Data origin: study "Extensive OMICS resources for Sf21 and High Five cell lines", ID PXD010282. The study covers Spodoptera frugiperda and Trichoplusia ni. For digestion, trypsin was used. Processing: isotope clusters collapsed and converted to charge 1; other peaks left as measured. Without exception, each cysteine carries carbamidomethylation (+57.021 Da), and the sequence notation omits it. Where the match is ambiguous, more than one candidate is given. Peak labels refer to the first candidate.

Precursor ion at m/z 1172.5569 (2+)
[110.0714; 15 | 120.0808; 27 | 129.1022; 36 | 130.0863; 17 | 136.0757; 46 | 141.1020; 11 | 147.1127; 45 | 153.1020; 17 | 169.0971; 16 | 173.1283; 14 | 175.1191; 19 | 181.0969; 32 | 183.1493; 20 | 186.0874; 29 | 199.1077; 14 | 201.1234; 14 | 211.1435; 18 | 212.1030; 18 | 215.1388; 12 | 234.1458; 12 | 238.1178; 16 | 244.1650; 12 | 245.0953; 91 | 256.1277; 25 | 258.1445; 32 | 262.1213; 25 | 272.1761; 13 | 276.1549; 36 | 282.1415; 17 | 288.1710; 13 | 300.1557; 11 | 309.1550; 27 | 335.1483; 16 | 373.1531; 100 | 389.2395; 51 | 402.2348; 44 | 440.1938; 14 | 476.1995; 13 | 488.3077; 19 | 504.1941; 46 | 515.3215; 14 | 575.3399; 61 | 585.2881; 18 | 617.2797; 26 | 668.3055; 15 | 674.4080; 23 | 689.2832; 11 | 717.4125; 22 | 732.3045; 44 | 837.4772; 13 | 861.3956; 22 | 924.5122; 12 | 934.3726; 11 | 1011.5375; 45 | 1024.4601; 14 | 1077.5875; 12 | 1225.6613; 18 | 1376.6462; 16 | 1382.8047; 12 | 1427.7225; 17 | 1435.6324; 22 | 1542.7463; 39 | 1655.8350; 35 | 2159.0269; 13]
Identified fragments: 147.1127 [y1 +K] | 276.1549 [y2 +E] | 389.2395 [y3 +I] | 488.3077 [y4 +V] | 575.3399 [y5 +S] | 674.4080 [y6 +V] | 837.4772 [y7 +Y] | 924.5122 [y8 +S] | 1011.5375 [y9 +S] | 1225.6613 [y11 +TI] | 1427.7225 [y13 +SD] | 1542.7463 [y14 +D] | 1655.8350 [y15 +L] | 2159.0269 [y19] | 186.0874 [b2 +GQ] | 129.1022 [y1-H2O] | 130.0863 [y1-NH3] | 258.1445 [y2-H2O] | 504.1941 [internal-PMQM(+15.99)] | 617.2797 [internal-PMQM(+15.99)L] | 732.3045 [internal-PMQM(+15.99)LD] | 136.0757 [imm(Y)]
Plausible peptides:
* GQPMQM(+15.99)LDSDTISSYVSVIEK (0.75)
* GQPM(+15.99)QMLDSDTISSYVSVIEK (0.20)
Protein match: Proteasome subunit alpha type (LOC118273101, A0A2H1WH41); Protein positions: 216-236; Protein's organism: Spodoptera frugiperda; Neutral mass: 2343.099 Da